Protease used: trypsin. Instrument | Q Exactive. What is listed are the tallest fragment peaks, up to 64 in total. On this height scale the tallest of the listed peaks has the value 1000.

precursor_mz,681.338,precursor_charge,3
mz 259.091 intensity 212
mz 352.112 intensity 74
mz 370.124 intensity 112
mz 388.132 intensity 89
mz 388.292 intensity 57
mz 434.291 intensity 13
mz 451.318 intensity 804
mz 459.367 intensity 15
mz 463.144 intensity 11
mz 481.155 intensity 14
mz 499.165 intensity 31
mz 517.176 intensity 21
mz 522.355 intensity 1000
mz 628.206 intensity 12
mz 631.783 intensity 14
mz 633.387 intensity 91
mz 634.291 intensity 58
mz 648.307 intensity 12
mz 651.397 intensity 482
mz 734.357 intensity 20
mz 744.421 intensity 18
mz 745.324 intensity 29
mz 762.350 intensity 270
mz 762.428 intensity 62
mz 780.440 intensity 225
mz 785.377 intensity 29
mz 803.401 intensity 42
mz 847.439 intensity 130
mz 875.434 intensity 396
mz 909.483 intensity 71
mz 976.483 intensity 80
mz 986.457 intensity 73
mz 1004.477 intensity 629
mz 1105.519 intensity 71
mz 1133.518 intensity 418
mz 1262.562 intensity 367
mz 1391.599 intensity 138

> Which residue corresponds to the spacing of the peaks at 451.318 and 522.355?
With a residue mass of 71.037, alanine (A) matches the gap of 71.037.

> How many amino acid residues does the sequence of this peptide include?
Peptide length = 14 residues.

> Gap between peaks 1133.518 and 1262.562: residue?
Between the peaks lies a gap of 129.044, matching glutamate (E), for which the residue mass is 129.043.

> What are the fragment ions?
451.318 y1, 522.355 y2, 651.397 y3, 780.440 y4, 909.483 y5, 634.291 b5, 762.350 b6, 875.434 b7, 1004.477 b8, 1133.518 b9, 1262.562 b10, 631.783 b10 2+, 1391.599 b11, 434.291 y1-NH3, 633.387 y3-H2O, 762.428 y4-H2O, 745.324 b6-NH3, 986.457 b8-H2O, 734.357 a6, 847.439 a7, 976.483 a8, 1105.519 a9, 259.091 int(EE), 370.124 int(EEE-H2O), 388.132 int(EEE), 517.176 int(EEEE)

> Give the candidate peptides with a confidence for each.
NSFREQLEEEEEAK[+304.2071] - 0.99